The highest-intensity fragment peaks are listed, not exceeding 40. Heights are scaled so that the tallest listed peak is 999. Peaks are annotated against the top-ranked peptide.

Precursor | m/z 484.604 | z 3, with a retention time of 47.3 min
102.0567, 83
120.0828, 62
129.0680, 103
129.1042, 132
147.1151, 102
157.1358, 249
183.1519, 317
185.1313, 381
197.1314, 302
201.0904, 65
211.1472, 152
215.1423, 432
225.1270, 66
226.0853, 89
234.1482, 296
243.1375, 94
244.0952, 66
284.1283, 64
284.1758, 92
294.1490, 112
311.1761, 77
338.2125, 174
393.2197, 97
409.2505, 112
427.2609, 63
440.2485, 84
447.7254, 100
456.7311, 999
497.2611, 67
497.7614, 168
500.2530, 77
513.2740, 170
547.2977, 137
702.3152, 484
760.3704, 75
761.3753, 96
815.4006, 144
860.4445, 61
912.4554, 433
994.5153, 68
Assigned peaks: 147.1151 [y1 +K]; 284.1758 [y2 +H]; 500.2530 [y4 +SE]; 702.3152 [y6 +SD]; 815.4006 [y7 +I]; 912.4554 [y8 +P]; 456.7311 [y8++]; 513.2740 [y9++ +L]; 243.1375 [b2 +EI]; 427.2609 [b4 +IA]; 129.1042 [y1-H2O]; 447.7254 [y8-H2O++]; 225.1270 [b2-H2O]; 338.2125 [b3-H2O]; 409.2505 [b4-H2O]; 102.0567 [a1]; 215.1423 [a2]; 157.1358 [internal IA-CO]; 183.1519 [internal LP-CO]; 185.1313 [internal IA]; 211.1472 [internal LP]
Best hit: EIIALPISDSEHK
Chance of being right: 0.99
Mods: none
Molecular formula: C64H106N16O22
Calculated mass: 1450.7668 Da
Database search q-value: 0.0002
Source protein: L-lactate dehydrogenase (lctE, A0A1D2KFU4)
Residues: 281-293
Organism: Brochothrix thermosphacta
Measured neutral mass: 1450.790 Da
Order not shown by the fragments: E1-I2, I3-A4, S8-D9, S10-E11

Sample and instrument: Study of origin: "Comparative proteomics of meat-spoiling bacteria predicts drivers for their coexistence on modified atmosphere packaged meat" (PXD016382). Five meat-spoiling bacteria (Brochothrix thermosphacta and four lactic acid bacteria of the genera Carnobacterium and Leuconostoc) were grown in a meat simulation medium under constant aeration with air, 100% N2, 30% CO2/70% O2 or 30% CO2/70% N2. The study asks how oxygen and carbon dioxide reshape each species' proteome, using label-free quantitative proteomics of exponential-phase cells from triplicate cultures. Conditions of this sample: material: bacterial cells; medium: meat simulation medium; time: exponential growth phase. The proteins underwent trypsin digestion. Acquisition: HCD on Q Exactive HF-X.